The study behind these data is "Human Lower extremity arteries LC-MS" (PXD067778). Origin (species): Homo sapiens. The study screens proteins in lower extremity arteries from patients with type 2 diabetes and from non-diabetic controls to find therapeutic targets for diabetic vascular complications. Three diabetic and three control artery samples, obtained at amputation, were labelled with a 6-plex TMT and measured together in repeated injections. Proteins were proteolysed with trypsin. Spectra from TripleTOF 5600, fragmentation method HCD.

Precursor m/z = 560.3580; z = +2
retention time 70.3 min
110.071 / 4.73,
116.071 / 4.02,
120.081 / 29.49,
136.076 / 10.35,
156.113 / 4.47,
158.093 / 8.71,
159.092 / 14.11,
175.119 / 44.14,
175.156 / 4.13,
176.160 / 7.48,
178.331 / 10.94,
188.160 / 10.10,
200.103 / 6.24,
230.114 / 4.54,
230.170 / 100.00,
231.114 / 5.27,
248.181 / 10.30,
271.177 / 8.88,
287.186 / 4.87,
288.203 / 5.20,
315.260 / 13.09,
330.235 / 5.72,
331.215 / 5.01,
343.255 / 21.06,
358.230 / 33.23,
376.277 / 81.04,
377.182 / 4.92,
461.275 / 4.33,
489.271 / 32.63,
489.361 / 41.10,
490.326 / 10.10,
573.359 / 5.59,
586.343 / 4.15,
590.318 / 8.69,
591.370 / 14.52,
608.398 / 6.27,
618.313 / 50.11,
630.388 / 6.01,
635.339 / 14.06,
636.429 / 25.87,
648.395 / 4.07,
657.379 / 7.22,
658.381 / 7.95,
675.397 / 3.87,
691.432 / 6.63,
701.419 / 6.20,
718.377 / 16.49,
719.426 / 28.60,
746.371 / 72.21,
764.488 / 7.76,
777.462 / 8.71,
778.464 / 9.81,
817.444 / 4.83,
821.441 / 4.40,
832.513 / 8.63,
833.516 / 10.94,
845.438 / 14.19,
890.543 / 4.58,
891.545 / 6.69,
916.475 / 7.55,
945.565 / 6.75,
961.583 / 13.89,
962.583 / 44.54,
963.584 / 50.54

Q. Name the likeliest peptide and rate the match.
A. [TMT6plex]-LFTQILR
Match confidence: near certain, 99%

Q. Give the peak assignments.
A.
120.081  imm(F)
158.093  y1-NH3+
175.119  y1+
230.170  whole tag
271.177  y2-NH3+
288.203  y2+
315.260  a1+
343.255  b1+
377.182  FTQ internal
490.326  b2+
573.359  b3-H2O+
591.370  b3+
630.388  y5+
691.432  a4+
701.419  b4-H2O+
719.426  b4+
777.462  y6+
832.513  b5+

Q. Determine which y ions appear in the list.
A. y1, y2, y5 and y6.

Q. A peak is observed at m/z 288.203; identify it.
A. The m/z 288.203 peak is y2+, meaning the last 2 residues (LR), charge 1+.

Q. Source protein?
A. Ras-related protein R-Ras (RRAS, P10301), residues 122 to 128.